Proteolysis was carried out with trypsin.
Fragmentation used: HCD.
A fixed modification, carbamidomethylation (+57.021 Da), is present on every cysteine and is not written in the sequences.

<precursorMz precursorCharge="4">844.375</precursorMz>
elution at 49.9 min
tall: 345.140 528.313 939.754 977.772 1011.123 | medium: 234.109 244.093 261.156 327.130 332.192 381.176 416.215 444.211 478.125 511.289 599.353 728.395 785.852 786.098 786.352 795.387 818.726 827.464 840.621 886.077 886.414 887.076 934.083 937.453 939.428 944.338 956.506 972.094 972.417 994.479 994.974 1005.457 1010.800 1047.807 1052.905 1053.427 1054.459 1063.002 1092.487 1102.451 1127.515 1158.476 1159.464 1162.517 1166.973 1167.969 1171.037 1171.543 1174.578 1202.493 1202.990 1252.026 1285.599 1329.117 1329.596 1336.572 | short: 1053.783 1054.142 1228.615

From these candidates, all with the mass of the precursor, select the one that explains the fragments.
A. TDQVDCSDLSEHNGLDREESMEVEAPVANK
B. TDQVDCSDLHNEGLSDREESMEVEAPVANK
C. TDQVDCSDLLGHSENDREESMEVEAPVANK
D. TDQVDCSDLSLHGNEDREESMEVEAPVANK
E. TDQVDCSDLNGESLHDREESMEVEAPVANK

Chosen: A (TDQVDCSDLSEHNGLDREESMEVEAPVANK). Number of matched b and y ions: 20 for A, 16 for B, 16 for C, 17 for D and 16 for E.

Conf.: 99%
Marked peaks: b3 = 345.140, y26 3+ = 977.772, y5 = 528.313, y25 3+ M+1 = 939.754, y6 = 599.353, y18 2+ M+1 = 994.974, y3 = 332.192, y7 = 728.395, y24 3+ M+1 = 886.414, y2 = 261.156, y19 2+ = 1063.002, y25 3+ = 939.428, y21 2+ M+1 = 1171.543, y27 3+ = 1010.800, DQ internal = 244.093, b4 = 444.211, y8 = 827.464, y18 2+ = 994.479, y22 3+ = 818.726, y21 2+ = 1171.037, y17 2+ = 937.453, a4 = 416.215, b3-H2O = 327.130, y9 = 956.506, y20 2+ = 1127.515, y24 3+ = 886.077, y12-H2O = 1285.599, DCSD internal = 478.125, y5-NH3 = 511.289, y21-NH3 2+ = 1162.517, y11 = 1174.578